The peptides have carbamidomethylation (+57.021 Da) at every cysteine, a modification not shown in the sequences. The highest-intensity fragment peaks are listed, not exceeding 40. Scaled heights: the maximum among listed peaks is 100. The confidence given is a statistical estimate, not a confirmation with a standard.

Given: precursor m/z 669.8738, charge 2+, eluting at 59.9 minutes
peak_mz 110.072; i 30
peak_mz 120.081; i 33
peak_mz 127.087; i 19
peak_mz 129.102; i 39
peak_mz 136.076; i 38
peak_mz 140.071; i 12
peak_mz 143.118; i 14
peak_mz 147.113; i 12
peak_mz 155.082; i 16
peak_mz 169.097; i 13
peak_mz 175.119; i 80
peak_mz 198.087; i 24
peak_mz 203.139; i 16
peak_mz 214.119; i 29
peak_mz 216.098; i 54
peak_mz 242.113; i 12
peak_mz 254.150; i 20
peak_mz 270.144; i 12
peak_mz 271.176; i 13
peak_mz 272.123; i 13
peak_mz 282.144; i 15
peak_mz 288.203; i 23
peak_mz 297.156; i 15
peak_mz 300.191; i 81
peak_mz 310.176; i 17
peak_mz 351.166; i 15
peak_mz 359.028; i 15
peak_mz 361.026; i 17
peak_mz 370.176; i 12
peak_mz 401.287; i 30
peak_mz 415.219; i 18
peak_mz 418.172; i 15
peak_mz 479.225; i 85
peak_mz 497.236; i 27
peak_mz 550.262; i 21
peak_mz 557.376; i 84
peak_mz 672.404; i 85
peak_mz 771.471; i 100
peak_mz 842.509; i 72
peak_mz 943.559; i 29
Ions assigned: a2 155.082, y1 175.119, internal NT-H2O 198.087, internal VN 214.119, internal NT 216.098, a3 254.150, y2-NH3 271.176, internal VDG 272.123, b3 282.144, y2 288.203, y3 401.287, b5-H2O 479.225, b5 497.236, b6-H2O 550.262, y5 557.376, y6 672.404, y7 771.471, y8 842.509, y9 943.559
Peptide: (pyro)-QAVNTAVDGVIIR
Match probability: 99%
Modifications: cyclisation to pyroglutamate on the N-terminus
Molecular formula: C58H99N17O19
Explained intensity: 64%
Protein match: Inter-alpha-trypsin inhibitor heavy chain H1 (ITIH1, A0A9L0S1S1)
Species: Equus caballus
Observed mass: 1337.733 Da
Order not shown by the fragments: Q1-V3, G9-V10

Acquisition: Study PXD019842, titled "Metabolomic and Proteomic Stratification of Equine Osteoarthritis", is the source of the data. This sample is of Equus caballus origin. Sample details: material: synovial fluid; extract: ProteoMiner depleted. The protease here was trypsin. Source instrument: Q Exactive.